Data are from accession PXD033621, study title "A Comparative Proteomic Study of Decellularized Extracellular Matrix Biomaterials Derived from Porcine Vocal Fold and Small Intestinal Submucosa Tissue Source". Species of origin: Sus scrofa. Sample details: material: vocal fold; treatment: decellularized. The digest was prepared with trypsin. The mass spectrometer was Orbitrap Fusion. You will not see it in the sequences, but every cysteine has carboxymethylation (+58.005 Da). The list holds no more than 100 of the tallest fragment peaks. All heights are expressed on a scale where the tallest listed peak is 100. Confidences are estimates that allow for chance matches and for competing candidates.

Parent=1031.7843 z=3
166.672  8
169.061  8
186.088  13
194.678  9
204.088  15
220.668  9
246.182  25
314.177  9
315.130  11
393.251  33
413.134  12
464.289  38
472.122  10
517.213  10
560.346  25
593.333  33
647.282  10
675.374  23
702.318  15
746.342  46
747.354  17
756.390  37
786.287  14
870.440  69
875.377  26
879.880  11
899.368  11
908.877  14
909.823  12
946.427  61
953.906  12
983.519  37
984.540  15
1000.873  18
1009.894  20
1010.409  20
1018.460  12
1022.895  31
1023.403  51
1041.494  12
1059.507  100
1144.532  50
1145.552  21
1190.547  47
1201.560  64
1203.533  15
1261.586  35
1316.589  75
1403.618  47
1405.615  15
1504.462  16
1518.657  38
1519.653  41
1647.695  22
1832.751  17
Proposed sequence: MKEEEVEALMAGQEDSN[+0.9840]GCINYEAFVK
Confidence: 99%
Monoisotopic mass: 3092.3301 Da
Intensity explained: 68%
Backbone bonds with an ion: 20 of 26
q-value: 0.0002
Residues the ladder does not order: M1-E5, G12-Q13, V26-K27
Fragment ions: 186.09 internal GQ, 246.18 y2, 315.13 b5-H2O²⁺, 393.25 y3, 464.29 y4, 593.33 y5, 647.28 b5, 702.32 y12²⁺, 746.34 b6, 756.39 y6, 870.44 y7, 875.38 b7, 946.43 b8, 983.52 y8, 1041.49 b9-H2O, 1059.51 b9, 1144.53 y9, 1190.55 b10, 1201.56 y10, 1261.59 b11, 1316.59 y11, 1403.62 y12, 1518.66 y13, 1519.65 y13 iso1, 1647.70 y14, 1832.75 y16